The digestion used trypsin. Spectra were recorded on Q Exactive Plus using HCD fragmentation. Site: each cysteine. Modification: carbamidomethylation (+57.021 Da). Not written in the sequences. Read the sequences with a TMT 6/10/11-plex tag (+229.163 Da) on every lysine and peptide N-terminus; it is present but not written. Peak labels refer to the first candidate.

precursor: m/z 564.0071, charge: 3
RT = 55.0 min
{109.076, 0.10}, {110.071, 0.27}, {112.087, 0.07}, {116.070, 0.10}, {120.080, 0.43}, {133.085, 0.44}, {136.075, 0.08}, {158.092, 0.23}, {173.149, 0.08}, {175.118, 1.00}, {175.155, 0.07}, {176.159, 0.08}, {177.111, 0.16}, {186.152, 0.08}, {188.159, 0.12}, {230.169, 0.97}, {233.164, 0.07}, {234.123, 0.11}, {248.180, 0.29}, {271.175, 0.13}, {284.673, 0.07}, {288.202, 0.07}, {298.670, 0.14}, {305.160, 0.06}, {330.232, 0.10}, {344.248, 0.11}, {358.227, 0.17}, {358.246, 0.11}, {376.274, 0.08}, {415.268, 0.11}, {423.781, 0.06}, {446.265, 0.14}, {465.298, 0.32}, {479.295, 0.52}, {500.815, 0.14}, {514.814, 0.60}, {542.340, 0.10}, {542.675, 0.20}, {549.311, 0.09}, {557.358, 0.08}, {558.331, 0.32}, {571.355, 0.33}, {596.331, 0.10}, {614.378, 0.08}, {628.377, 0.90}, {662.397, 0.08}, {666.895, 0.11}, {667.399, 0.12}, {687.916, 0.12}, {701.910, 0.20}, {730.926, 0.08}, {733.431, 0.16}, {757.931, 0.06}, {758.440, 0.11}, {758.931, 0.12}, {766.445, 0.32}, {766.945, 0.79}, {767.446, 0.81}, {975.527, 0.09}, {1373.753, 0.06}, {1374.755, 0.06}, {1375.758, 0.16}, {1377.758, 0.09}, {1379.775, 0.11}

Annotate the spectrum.
imm R-NH3	112.09
imm F	120.08
y1-NH3	158.09
y1	175.12
cleaved tag	230.17
y2-NH3	271.18
y2	288.20
a1	330.23
b1	358.23
b2++	358.25
b3++	415.27
b4++	479.30
b5++	514.81
y4	549.31
precursor-NH3+++	558.33
b6++	571.36
b7++	628.38
y5	662.40
y9++	666.90
y9++ isotope	667.40
b8++	701.91
y6	733.43
y8	975.53

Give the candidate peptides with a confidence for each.
QKNQAINFLR (confidence 0.99)